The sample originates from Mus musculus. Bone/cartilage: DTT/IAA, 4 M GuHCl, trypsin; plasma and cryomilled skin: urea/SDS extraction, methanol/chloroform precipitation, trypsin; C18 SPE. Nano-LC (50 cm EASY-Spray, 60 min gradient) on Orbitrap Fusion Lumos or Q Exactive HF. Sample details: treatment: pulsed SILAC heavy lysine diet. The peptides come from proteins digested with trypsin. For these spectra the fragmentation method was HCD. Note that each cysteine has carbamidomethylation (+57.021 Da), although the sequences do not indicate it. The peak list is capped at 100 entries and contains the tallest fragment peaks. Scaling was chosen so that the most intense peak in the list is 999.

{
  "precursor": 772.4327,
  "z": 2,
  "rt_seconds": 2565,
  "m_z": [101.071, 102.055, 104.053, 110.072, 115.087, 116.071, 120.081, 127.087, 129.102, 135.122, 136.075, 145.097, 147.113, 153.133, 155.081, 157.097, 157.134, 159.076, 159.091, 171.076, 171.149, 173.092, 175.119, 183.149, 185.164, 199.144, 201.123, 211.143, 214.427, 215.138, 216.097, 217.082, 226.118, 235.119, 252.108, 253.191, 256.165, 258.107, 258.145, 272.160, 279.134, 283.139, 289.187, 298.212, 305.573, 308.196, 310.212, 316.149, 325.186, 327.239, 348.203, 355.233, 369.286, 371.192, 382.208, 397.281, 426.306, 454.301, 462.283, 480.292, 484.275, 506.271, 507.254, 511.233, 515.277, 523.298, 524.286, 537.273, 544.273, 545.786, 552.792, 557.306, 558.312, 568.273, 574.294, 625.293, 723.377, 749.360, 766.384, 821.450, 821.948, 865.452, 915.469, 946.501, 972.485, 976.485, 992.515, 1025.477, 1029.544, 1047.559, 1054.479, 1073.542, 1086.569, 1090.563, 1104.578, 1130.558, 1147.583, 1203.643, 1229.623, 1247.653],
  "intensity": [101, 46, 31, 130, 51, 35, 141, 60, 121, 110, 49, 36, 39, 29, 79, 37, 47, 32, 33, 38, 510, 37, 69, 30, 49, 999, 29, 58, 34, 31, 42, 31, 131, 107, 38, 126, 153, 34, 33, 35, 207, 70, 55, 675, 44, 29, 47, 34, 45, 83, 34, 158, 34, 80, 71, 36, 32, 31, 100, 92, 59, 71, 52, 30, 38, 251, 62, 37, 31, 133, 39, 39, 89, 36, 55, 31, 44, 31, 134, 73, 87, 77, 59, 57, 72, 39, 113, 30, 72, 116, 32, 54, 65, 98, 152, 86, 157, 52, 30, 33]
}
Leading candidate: IALVGLEVWTHGDK[Label:13C(6)]
Probability correct: 0.50
Close rivals: anything else (0.50)
Precursor neutral mass: 1542.851 Da
Assignments: b3 298.212 | y10 1147.583 | y9++ 545.786 | immonium H 110.072 | y1-H2O 135.122 | y9 1090.563 | y10-NH3 1130.558 | y10++ 574.294 | y9-NH3 1073.542 | a2 157.134 | immonium E 102.055 | y9-NH3++ 537.273 | b4 397.281 | a4 369.286 | immonium W 159.091 | a5 426.306 | y6 749.360 | b5 454.301 | y11-NH3 1229.623 | y1 153.133